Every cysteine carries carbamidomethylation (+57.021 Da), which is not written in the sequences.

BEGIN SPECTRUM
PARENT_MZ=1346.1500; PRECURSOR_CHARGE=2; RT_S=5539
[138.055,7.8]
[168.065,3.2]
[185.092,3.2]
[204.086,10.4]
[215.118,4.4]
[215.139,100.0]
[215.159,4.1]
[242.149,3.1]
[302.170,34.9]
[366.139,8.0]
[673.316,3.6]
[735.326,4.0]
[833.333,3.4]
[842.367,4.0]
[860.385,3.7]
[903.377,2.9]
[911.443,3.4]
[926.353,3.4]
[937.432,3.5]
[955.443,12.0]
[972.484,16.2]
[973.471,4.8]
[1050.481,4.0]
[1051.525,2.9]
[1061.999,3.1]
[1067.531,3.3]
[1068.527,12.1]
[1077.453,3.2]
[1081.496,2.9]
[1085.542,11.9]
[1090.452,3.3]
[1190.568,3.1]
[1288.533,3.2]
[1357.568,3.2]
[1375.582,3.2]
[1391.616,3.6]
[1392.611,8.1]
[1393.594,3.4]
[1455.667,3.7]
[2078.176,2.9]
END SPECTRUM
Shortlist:
1) LQETSNWLLSQQQADGSFQDLSPV: very likely, 90%
Modifications: none; Formula: C117H179N31O42; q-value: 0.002; From protein: Complement C4-B (C4B, P0C0L5); Position in protein: 1100-1123; Protein's organism: Homo sapiens; Observed mass: 2690.285 Da; Termini: one end was not made by the enzyme
Explained peaks: 185.092 = SP internal, 215.139 = y(2)+, 242.149 = b(2)+, 302.170 = y(3)+, 673.316 = b(6)+, 842.367 = b(7)-NH3+, 955.443 = b(8)-NH3+, 972.484 = b(8)+, 1067.531 = b(9)-H2O+, 1068.527 = b(9)-NH3+, 1085.542 = b(9)+, 1391.616 = y(13)+

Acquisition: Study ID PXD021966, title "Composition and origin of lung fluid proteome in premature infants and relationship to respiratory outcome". The sample was taken from Homo sapiens. Global proteomics of tracheal aspirate and plasma from intubated extremely premature infants with lung injury, to find the composition and origin of lung fluid proteins and candidate biomarkers of later respiratory outcome. This deposit contains tracheal aspirate and plasma runs from different infants. Recorded for this sample: material: tracheal aspirate; clinical group: intubated premature infant with lung injury. Proteolytic enzyme: trypsin. Tandem mass spectra were obtained on Q Exactive by means of HCD fragmentation.